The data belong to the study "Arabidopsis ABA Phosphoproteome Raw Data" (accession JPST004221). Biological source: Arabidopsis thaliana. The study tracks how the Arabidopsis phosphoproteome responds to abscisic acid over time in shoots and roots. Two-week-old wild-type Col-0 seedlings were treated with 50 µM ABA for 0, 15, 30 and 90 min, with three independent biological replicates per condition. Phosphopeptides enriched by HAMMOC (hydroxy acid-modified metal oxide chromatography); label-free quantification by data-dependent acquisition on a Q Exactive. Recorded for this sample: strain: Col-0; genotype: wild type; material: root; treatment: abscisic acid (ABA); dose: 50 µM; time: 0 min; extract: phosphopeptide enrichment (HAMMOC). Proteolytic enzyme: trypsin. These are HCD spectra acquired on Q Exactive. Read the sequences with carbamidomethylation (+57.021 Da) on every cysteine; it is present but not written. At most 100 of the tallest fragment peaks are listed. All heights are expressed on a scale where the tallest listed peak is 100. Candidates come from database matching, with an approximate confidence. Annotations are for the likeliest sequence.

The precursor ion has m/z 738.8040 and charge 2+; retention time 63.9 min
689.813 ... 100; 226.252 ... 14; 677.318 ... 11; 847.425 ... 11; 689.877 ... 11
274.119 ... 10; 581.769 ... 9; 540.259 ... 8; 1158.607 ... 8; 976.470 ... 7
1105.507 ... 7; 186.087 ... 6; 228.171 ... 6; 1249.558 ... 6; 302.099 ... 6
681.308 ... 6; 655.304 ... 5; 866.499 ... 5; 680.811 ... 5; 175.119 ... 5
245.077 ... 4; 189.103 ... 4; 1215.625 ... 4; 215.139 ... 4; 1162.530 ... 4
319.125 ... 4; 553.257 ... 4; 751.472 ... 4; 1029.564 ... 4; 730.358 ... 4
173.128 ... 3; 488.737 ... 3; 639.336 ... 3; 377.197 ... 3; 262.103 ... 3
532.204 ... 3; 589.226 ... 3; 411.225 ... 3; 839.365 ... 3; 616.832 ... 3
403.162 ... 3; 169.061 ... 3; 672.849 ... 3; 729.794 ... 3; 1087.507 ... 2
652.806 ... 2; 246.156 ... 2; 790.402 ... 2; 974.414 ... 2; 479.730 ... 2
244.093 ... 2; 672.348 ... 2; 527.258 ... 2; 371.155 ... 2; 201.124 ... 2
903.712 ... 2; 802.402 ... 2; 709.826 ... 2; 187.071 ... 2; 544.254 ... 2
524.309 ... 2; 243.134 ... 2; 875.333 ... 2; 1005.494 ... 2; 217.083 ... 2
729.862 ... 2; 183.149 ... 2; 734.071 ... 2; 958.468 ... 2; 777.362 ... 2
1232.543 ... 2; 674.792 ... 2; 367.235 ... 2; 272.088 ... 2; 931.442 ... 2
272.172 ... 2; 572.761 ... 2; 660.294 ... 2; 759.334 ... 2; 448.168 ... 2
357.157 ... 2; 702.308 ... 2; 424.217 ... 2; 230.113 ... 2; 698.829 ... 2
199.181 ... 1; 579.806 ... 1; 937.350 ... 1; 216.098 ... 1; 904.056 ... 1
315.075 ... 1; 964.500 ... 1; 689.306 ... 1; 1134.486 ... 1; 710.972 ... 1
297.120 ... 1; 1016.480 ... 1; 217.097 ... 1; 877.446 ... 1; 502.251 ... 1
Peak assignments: {"175.119": "y1", "246.156": "y2", "377.197": "y3", "540.259": "y4", "677.318": "y5", "790.402": "y6", "847.425": "y7", "424.217": "y7²⁺", "976.470": "y8", "488.737": "y8²⁺", "1105.507": "y9", "553.257": "y9²⁺", "1162.530": "y10", "581.769": "y10²⁺", "655.304": "y11²⁺", "315.075": "b2", "937.350": "b8", "660.294": "y5-NH3", "479.730": "y8-H2O²⁺", "1087.507": "y9-H2O", "544.254": "y9-H2O²⁺", "572.761": "y10-H2O²⁺", "217.097": "b2-H3PO4", "274.119": "b3-H3PO4", "403.162": "b4-H3PO4", "532.204": "b5-H3PO4", "589.226": "b6-H3PO4", "702.308": "b7-H3PO4", "839.365": "b8-H3PO4", "689.813": "precursor-H3PO4²⁺", "729.794": "precursor-H2O²⁺", "169.061": "int. GE-H2O", "187.071": "int. GE"}
Likeliest peptide: S(+79.97)FGEEGLHYMAR
Probability correct: 99%
Could also be: none found
Mods: phosphorylation on S1; Formula: C61H90N17O22PS; Error: +2.0 ppm; Explained intensity: 54%; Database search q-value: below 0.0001; Order not shown by the fragments: none